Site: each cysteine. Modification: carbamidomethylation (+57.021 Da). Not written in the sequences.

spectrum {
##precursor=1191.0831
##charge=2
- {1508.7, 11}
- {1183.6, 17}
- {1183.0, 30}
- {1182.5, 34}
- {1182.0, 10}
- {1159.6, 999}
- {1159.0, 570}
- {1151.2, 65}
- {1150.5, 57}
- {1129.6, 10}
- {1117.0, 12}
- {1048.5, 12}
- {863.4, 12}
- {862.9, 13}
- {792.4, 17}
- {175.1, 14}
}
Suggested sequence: IVGGHEAQPHSRPYMASLQM(ox)R
Confidence: 0.30
Next best: IVGGHEAQPHSRPYM(ox)ASLQMR (0.30); anything else (0.40)
Annotated peaks, taking the likeliest candidate:
175.1: y1
792.4: b8
1183.0: parent-NH3²⁺

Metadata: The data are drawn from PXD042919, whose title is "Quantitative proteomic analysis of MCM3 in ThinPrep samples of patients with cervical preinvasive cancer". The sample was sourced from Homo sapiens. Recorded for this sample: material: cervical cytology cells (ThinPrep liquid-based sample); method: Orbitrap Fusion Lumos, DDA. The digest was prepared with trypsin. Fragment tolerance: 0.5 m/z.